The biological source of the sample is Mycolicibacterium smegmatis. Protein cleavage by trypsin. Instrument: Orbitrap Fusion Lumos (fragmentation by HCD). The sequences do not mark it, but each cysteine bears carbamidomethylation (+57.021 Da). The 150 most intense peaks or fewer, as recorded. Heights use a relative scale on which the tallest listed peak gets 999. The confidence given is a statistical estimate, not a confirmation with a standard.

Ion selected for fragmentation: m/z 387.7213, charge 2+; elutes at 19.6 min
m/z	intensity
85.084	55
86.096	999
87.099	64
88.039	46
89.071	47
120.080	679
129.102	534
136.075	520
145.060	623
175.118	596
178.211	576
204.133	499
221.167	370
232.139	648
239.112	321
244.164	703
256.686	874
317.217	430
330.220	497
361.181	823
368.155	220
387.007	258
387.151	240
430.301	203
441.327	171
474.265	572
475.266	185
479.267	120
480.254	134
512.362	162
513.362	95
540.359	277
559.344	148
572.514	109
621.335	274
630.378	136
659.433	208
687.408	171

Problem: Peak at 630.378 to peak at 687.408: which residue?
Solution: They sit 57.030 apart, and that matches glycine (G) (residue mass 57.021).

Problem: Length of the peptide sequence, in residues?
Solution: Its length is 8 residues.

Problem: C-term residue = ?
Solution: K, that is, lysine.

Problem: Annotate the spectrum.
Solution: 86.096 L/I immonium, 87.099 L/I immonium iso1, 129.102 y1-18, 145.060 b2, 204.133 y2, 317.217 y3, 430.301 y4, 559.344 y5, 630.378 y6, 687.408 y7

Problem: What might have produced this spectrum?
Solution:
#1 SGAELLGK (0.99)
Another precursor seems to contribute: RKALAFIEGR, charge 3, m/z 387.57; its peaks: 175.118 y1, 232.139 y2, 361.181 y3, 474.265 y4, 540.359 b5, 621.335 y5